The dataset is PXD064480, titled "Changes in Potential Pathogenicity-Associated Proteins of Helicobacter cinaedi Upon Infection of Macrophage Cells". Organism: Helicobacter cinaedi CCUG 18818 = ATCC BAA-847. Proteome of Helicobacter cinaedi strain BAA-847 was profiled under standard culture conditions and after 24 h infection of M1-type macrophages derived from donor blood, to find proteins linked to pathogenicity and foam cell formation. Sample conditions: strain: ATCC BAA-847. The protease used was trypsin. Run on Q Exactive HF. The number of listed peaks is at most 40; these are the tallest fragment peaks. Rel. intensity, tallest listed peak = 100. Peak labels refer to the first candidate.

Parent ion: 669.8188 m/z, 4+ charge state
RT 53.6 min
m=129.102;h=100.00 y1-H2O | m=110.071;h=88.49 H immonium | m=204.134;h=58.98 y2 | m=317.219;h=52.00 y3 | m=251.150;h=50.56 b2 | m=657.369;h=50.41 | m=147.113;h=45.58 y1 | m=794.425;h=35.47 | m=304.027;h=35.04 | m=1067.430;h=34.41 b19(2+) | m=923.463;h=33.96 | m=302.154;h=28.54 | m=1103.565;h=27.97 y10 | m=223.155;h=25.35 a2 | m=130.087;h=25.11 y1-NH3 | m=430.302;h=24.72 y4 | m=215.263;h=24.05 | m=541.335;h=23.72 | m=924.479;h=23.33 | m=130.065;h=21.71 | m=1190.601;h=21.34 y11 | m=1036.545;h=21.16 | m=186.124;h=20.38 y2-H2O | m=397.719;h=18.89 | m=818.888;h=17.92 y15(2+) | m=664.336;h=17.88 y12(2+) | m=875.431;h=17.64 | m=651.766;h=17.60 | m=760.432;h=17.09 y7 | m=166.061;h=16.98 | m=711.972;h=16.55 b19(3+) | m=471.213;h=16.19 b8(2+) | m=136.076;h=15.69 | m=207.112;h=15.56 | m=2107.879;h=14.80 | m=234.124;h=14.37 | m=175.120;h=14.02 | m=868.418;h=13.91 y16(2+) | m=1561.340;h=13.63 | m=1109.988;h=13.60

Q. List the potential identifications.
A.
* LHC(+57.02)KGDTEVDGHHSVEDC(+57.02)GILLGK (very high, 99%)

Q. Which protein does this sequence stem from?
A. Imidazoleglycerol-phosphate dehydratase (hisB, A0AAI8MQ64), residues 54 to 77.